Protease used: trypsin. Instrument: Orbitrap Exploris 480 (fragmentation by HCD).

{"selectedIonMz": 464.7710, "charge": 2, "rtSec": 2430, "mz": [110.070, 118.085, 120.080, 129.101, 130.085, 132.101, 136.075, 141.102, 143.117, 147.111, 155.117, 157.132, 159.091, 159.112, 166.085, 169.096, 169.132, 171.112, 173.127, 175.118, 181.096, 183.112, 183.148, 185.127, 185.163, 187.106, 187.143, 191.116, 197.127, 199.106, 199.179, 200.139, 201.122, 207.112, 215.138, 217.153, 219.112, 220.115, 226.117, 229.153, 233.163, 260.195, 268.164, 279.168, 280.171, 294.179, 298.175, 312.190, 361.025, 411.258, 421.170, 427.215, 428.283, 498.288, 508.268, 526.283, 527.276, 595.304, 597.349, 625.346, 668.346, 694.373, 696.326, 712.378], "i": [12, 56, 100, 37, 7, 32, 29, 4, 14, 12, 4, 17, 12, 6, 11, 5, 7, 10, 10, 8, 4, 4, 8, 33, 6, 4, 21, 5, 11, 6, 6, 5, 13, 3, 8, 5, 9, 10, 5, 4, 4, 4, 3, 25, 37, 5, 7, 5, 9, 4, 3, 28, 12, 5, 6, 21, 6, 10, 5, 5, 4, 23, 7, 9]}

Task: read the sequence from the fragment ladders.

At charge 2+, a precursor m/z of 464.7710 gives a neutral mass of 927.527 Da.

b series | from N-terminus | start H+ (1.007):
b2 197.127: +196.120 = a mass that would fit P + V
b3 298.175: +101.048 = T
b4 411.258: +113.083 = L/I
b5 526.283: +115.025 = D
b6 625.346: +99.063 = V
b7 712.378: +87.032 = S
From the last b ion to the whole peptide (MH+, less water): 198.15 = perhaps V + V

These singly charged ions give only part of the sequence: <gap 196.120>TLDVS<gap 198.15>. I and L are not distinguished.

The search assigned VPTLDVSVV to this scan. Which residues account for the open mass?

VP accounts for the 196.120 gap (calc. 196.121).
VV accounts for the 198.15 gap (calc. 198.137).
Its calculated mass is 927.528 Da, and the precursor gives 927.527.

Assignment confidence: confident, 99%
Ions assigned:
mz,ion
118.085,y1
217.153,y2
197.127,b2
298.175,b3
411.258,b4
526.283,b5
625.346,b6
712.378,b7
508.268,b5-H2O
694.373,b7-H2O
169.132,a2
498.288,a5